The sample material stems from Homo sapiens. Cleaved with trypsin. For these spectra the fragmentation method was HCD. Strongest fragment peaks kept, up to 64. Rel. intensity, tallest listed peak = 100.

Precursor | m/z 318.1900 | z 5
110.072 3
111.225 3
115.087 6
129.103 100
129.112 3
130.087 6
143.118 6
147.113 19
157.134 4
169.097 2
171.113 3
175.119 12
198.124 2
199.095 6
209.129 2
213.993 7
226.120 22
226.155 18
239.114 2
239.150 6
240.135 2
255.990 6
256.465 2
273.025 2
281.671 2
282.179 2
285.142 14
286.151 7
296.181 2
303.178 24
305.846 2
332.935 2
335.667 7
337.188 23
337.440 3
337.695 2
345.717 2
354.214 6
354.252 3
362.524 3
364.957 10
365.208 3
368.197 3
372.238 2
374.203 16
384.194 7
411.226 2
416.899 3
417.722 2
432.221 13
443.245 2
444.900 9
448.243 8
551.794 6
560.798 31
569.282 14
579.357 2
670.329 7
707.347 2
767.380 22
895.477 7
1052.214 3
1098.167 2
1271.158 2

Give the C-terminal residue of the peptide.
R (arginine).

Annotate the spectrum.
110.072 = imm(H); 129.112 = imm(R); 175.119 = y(1); 256.465 = y(6)+++; 285.142 = y(4)++; 286.151 = y(2)-NH3; 303.178 = y(2); 335.667 = y(5)++; 354.214 = internal KPQ; 354.252 = internal KPK; 374.203 = y(9)+++; 384.194 = y(6)++; 416.899 = y(10)+++; 432.221 = y(3); 448.243 = y(7)++; 551.794 = y(9)-H2O++; 560.798 = y(9)++; 569.282 = y(4); 670.329 = y(5); 767.380 = y(6); 895.477 = y(7)

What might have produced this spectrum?
IKPKPQKPTHEQR
Est. probability: 99%
Next best: none close

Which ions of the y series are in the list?
y1, y2, y3, y4, y5, y6, y7, y9 and y10.

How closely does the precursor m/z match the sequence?
By calculation the m/z is 318.1883, which means an error of +5.3 ppm.

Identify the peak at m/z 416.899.
Assignment for m/z 416.899: y(10)+++, i.e. the last 10 residues (KPQKPTHEQR), charge 3+.

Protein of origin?
Insulin receptor substrate 4 (IRS4, O14654), residues 901 to 913.